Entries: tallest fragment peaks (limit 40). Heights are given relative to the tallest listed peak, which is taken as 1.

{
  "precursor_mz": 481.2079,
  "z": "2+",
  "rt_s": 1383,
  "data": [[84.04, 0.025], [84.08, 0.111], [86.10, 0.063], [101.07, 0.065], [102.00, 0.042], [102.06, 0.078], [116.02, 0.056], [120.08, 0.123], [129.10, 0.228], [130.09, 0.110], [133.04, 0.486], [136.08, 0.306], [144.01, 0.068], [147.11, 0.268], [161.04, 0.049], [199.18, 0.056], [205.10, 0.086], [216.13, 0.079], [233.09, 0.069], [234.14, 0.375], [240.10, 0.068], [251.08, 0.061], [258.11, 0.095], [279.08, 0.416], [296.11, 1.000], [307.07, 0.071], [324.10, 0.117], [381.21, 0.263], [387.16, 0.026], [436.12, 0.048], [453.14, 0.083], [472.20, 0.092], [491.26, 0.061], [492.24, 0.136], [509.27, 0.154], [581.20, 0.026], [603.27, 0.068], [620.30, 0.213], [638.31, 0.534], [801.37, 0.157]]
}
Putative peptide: C[Carbamidomethyl]YEQFSK - confident
Modifications: carbamidomethylation on C1
Error: +0.1 ppm
Matched intensity: 82%
Bonds covered: 6 of 6
Neutral mass: 960.401 Da
Interpreted peaks:
296.11: a(2)
638.31: y(5)
133.04: a(1)
234.14: y(2)
136.08: Y immonium
147.11: y(1)
381.21: y(3)
129.10: y(1)-H2O
620.30: y(5)-H2O
801.37: y(6)
509.27: y(4)
492.24: y(4)-NH3
120.08: F immonium
324.10: b(2)
84.08: K-NH3 immonium
130.09: y(1)-NH3
258.11: internal EQ
472.20: parent-H2O++
453.14: b(3)
216.13: y(2)-H2O
102.06: E immonium
240.10: internal EQ-H2O
101.07: Q immonium
491.26: y(4)-H2O
581.20: b(4)
84.04: E-H2O immonium

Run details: Organism: Nasonia vitripennis. Digested with trypsin. Acquired on Q Exactive HF.